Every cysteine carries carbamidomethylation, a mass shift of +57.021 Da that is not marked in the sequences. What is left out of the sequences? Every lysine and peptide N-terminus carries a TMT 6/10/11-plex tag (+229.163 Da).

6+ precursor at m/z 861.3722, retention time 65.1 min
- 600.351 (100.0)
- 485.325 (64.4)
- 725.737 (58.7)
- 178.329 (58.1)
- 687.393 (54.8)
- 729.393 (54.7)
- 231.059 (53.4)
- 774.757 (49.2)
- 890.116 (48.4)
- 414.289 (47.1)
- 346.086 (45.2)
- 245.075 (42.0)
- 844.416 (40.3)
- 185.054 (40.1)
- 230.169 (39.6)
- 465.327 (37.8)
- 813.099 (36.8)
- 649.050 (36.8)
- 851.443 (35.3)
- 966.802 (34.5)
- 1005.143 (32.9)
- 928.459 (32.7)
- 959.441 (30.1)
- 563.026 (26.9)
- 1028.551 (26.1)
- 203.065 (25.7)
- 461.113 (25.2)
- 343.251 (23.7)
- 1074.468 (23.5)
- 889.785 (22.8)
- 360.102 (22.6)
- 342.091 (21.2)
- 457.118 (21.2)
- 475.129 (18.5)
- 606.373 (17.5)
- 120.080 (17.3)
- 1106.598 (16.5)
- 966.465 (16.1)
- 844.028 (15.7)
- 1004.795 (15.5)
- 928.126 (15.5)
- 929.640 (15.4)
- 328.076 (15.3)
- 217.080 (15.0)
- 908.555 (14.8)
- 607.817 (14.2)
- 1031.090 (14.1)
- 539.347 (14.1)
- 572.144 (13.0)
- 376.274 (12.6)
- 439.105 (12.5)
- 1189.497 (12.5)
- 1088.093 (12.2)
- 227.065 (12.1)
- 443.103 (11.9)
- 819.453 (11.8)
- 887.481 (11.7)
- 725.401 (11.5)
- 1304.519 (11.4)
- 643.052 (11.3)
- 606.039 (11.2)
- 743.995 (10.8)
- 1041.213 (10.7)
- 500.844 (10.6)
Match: LAADEDDDDDDEEDDDEDDDDDDFDDEEAEEKAPVKK
Est. probability: 99%
Mods: only the fixed ones; Molecular formula: C199[13C]16H320N44[15N]4O98; Theoretical neutral mass: 5162.1950 Da; Error: -1.1 ppm; Share of listed intensity explained: 80%; Cleavages seen: 26 of 36; Protein: Nucleophosmin (NPM1, P06748); Location: 158-194; Protein's organism: Homo sapiens
Assigned peaks:
  120.080 immonium F
  203.065 int(DD-CO)
  217.080 int(DE-CO)
  227.065 int(DE-H2O)
  230.169 tag ion
  231.059 int(DD)
  245.075 int(DE)
  342.091 int(DED-H2O)
  343.251 b1
  346.086 int(DDD)
  360.102 int(DED)
  376.274 y1
  414.289 b2
  461.113 int(DDDD)
  465.327 y4(2+)
  475.129 int(DEDD)
  485.325 b3
  500.844 y5(2+)
  539.347 y8(3+)
  563.026 y9(3+)
  600.351 b4
  606.039 y10(3+)
  606.373 y10(3+) iso1
  649.050 y11(3+)
  687.393 y12(3+)
  725.737 y13(3+)
  729.393 b5
  743.995 y7(2+)
  774.757 y14(3+)
  813.099 y15(3+)
  844.028 y9(2+)
  844.416 b6
  851.443 y16(3+)
  889.785 y17(3+)
  890.116 y17(3+) iso1
  908.555 y10(2+)
  928.126 y18(3+)
  928.459 y18(3+) iso1
  929.640 y4
  959.441 b7
  966.465 y19(3+)
  966.802 y19(3+) iso1
  1074.468 b8
  1088.093 y13(2+)
  1189.497 b9
  1304.519 b10

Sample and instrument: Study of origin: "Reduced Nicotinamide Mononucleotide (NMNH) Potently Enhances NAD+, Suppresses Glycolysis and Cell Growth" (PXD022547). Source organism: Homo sapiens. The sample: material: cultured cells. Proteins were proteolysed with trypsin. Recorded with HCD fragmentation (instrument: Orbitrap Fusion Lumos).